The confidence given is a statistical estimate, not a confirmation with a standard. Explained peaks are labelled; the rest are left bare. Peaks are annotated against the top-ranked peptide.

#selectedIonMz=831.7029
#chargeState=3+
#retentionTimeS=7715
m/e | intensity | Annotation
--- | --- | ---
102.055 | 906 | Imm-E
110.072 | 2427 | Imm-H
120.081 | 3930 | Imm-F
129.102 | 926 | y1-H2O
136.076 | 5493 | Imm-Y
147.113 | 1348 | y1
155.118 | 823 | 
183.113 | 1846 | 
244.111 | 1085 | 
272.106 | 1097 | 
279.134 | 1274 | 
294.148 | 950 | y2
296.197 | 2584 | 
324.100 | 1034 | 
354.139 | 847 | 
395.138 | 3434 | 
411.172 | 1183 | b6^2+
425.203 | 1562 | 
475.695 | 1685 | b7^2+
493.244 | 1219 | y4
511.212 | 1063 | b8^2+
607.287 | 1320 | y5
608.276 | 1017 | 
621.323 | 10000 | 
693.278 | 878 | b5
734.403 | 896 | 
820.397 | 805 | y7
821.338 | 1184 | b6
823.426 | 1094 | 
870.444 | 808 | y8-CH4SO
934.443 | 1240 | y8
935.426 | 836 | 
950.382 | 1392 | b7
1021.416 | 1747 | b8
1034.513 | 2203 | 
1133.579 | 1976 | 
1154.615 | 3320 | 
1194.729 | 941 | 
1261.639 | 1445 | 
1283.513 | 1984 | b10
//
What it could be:
1) HFM(ox)FNQEAFDYLNNVNAQM(ox)K 99%
Modified residues: oxidation on M3 and oxidation on M19
Precursor mass error: -0.8 ppm
Intensity explained: 45%
Cleavages seen: 11 of 19
Observed mass: 2492.087 Da
Order taken from the database: H1-N5, F9-D10, Y11-L12, N14-V15, A17-Q18

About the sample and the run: The sample originates from Aedes aegypti aegypti. Sample details: material: eggshell from mature ovarian follicles; extract: 6 M guanidine hydrochloride extraction, gel band; time: 4 days after blood meal. Digest: trypsin. The spectra were recorded on Q Exactive Plus.